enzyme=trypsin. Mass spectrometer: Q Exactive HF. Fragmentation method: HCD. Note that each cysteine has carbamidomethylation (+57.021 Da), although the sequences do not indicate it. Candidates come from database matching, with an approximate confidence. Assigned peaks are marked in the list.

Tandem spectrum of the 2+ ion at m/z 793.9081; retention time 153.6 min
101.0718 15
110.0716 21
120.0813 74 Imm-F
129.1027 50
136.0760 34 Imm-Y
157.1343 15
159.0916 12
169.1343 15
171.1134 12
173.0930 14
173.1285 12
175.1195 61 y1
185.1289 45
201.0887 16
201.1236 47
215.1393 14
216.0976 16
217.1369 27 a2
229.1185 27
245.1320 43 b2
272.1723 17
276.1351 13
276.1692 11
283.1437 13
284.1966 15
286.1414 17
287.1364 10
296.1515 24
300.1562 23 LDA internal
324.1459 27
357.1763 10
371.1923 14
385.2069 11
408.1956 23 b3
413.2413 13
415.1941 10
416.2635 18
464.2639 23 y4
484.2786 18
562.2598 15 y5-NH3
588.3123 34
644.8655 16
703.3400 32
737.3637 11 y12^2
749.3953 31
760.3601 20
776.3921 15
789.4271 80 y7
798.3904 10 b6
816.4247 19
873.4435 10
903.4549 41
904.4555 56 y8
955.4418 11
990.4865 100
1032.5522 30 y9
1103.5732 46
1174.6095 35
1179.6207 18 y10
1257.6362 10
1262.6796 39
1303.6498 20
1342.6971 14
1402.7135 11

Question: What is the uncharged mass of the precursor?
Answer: It comes to 1585.802 Da, via (m/z − 1.00728) × 2.

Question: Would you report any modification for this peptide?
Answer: No reportable modification.

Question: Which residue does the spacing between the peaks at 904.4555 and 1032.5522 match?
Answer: Gap: 128.0967 | Match: lysine (K) | Residue mass: 128.0950

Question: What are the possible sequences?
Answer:
#1 LMYFKDPLDAFAR: 99%
Probably mixed in: LAVEALSSLDGDLAGR, 2+, precursor 793.93. Ions: b2 185.1289, b3 284.1966, b4 413.2413, y4 416.2635, b5 484.2786, y6 588.3123, y7 703.3400, y8 816.4247, y9 903.4549, y10 990.4865, y11 1103.5732, y12 1174.6095, y13 1303.6498, y14 1402.7135